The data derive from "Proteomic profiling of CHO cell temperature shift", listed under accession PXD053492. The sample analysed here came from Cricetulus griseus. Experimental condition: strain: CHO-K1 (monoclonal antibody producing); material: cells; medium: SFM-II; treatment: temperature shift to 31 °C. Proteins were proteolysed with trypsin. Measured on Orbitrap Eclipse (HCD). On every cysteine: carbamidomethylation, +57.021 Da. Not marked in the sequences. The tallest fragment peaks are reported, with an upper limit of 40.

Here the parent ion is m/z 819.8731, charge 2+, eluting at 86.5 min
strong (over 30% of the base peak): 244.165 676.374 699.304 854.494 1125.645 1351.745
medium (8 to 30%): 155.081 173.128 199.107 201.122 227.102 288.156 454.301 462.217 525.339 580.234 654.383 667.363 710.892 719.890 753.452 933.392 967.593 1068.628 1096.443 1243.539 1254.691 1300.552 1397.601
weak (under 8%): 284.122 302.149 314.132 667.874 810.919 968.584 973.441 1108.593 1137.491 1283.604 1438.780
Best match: AGLPGFYDPCVGEEK (90%)
Modified residues: only the fixed ones
Precursor mass error: -4.8 ppm
Share of listed intensity explained: 19%
Bond coverage: 6 of 14
Measured neutral mass: 1637.732 Da
Fragment matches: 462.217 -> y4+, 699.304 -> y12++, 933.392 -> y8+, 1096.443 -> y9+, 1243.539 -> y10+, 1300.552 -> y11+, 1397.601 -> y12+